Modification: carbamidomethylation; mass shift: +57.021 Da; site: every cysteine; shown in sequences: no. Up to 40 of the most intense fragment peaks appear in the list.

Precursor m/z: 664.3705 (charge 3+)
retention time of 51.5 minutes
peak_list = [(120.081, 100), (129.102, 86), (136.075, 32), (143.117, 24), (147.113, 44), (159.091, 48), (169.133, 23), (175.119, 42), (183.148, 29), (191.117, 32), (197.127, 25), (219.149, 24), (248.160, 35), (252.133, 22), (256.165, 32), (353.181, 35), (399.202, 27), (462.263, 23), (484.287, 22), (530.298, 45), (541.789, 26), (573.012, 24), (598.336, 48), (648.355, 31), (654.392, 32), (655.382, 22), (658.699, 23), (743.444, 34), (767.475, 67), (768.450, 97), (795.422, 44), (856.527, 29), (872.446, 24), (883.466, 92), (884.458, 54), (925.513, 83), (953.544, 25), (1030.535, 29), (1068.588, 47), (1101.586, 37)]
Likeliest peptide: VRLDLGLWDKFSELATK [0.99]
Mods: none | Elemental formula: C92H147N23O26 | Calculated mass: 1990.0888 Da | Error: +0.5 ppm | Matched intensity: 37% | Backbone bonds with an ion: 8 of 16 | Measured neutral mass: 1990.090 Da
Fragment assignments:
120.081,b2-NH3++
129.102,y1-H2O
767.475,b7
159.091,imm(W)
1068.588,b9
795.422,y7
147.113,y1
248.160,y2
654.392,b6
648.355,y6
462.263,y8++
658.699,prec-NH3+++
484.287,b4

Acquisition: Experimental condition: run type: standard. The spectra were recorded with HCD fragmentation. The sample consists of synthetic peptides.